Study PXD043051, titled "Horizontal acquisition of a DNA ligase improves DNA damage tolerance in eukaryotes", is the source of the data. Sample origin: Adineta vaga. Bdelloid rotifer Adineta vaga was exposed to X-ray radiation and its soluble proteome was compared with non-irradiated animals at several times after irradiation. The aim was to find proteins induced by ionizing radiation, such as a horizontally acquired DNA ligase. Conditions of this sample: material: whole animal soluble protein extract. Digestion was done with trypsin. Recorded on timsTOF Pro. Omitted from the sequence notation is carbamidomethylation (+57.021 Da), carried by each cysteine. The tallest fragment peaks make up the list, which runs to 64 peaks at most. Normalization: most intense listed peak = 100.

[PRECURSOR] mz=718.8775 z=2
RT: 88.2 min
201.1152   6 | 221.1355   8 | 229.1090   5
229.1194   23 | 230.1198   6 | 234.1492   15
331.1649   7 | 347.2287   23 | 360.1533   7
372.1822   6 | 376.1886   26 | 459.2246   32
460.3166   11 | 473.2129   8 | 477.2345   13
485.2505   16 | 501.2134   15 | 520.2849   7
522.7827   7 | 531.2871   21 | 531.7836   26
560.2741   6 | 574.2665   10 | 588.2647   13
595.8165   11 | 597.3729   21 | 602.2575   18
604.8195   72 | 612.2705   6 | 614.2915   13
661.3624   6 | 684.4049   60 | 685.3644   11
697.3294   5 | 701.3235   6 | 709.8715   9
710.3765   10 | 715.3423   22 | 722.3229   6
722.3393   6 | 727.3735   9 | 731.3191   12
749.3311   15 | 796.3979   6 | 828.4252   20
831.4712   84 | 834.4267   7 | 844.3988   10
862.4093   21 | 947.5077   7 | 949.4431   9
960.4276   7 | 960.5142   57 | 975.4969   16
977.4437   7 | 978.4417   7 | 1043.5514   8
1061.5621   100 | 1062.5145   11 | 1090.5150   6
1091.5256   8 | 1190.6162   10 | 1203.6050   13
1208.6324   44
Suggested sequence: DLFTEFSHILSK
Assignment confidence: 99%
Could also be: none
PTMs: none
Elemental formula: C67H101N15O20
Share of listed intensity explained: 70%
Fragment assignments: 234.1492 (y2+); 347.2287 (y3+); 460.3166 (y4+); 597.3729 (y5+); 684.4049 (y6+); 831.4712 (y7+); 960.5142 (y8+); 1061.5621 (y9+); 531.2871 (y9++); 1208.6324 (y10+); 604.8195 (y10++); 661.3624 (y11++); 229.1194 (b2+); 376.1886 (b3+); 477.2345 (b4+); 977.4437 (b8+); 1090.5150 (b9+); 1203.6050 (b10+); 1043.5514 (y9-H2O+); 1190.6162 (y10-H2O+); 595.8165 (y10-H2O++); 459.2246 (b4-H2O+); 588.2647 (b5-H2O+); 949.4431 (a8+); 709.8715 (p-H2O++); 485.2505 (int(FSHI)); 501.2134 (int(EFSH)); 531.7836 (y9++ M+1); 710.3765 (p-H2O++ M+1); 978.4417 (b8+ M+1)